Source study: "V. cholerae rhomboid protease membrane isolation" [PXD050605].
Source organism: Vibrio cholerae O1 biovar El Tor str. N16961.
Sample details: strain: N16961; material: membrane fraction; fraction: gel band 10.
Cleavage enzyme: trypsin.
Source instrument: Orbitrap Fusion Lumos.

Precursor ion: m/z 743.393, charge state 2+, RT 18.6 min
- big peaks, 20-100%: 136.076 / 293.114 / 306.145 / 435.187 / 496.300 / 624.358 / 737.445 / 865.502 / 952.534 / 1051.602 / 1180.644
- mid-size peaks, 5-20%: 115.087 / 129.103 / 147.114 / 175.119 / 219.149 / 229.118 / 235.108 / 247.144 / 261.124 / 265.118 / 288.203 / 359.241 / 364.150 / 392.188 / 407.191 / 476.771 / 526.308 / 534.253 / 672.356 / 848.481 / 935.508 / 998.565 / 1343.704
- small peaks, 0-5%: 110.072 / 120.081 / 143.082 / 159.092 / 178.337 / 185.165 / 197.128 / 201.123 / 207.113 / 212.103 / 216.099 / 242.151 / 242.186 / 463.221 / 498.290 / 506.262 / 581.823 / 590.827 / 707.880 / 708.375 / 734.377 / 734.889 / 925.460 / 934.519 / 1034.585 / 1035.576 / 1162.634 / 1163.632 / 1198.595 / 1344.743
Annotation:
y1 +R: 175.12
y2 +I: 288.20
y3 +A: 359.24
y4 +H: 496.30
y5 +Q: 624.36
y6 +L: 737.45
y7 +Q: 865.50
y8 +S: 952.53
y8²⁺: 476.77
y9 +V: 1051.60
y9²⁺: 526.31
y10 +E: 1180.64
y10²⁺: 590.83
y11 +Y: 1343.70
y11²⁺: 672.36
y12²⁺ +A: 707.88
b2 +AA: 143.08
b3 +Y: 306.15
b4 +E: 435.19
b5 +V: 534.25
b11: 1198.60
y7-NH3: 848.48
y8-H2O: 934.52
y8-NH3: 935.51
y9-NH3: 1034.59
y10-H2O: 1162.63
y10-H2O²⁺: 581.82
a2: 115.09
a4: 407.19
a5: 506.26
prec-NH3²⁺: 734.89
int(EV-CO): 201.12
int(AY-CO): 207.11
int(SQ): 216.10
int(EV): 229.12
int(AY): 235.11
int(QL): 242.15
int(YE-CO): 265.12
int(YE): 293.11
int(AYE): 364.15
int(AYEV): 463.22
Imm-H: 110.07
Imm-Y: 136.08
y12²⁺+i: 708.38
y10-H2O+i: 1163.63
Candidate: AAYEVSQLQHAIR 99%
Mods: none; Calculated mass: 1484.7736 Da; Share of listed intensity explained: 86%; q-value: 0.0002; Taxon: Vibrio cholerae; Order taken from the database: none